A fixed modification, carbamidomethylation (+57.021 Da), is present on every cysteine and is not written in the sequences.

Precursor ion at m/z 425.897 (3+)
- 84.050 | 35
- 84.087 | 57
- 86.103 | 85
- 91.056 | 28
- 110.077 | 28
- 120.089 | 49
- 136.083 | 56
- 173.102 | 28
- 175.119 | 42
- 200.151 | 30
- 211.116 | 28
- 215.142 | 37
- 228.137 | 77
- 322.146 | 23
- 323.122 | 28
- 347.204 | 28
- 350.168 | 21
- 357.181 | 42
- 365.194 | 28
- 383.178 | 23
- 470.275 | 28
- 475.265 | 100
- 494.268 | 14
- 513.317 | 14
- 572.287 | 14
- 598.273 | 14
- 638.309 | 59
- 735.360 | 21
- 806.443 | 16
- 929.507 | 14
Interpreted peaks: y5 = 475.265; b2 = 228.137; y6 = 638.309; y1 = 175.119; b3 = 357.181; b2-NH3 = 211.116; y3 = 347.204; b4 = 470.275; y7 = 735.360; y8 = 806.443; b9 = 929.507
Potential peptides: {"NLEIAPYGATAR": "near certain, 99%"}
Elemental formula: C56H90N16O18
Theoretical neutral mass: 1274.6619 Da
Order not shown by the fragments: N1-L2, G8-A9, T10-A11

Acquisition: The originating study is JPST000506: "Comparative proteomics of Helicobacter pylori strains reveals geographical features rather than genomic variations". The enzyme used for digestion was trypsin.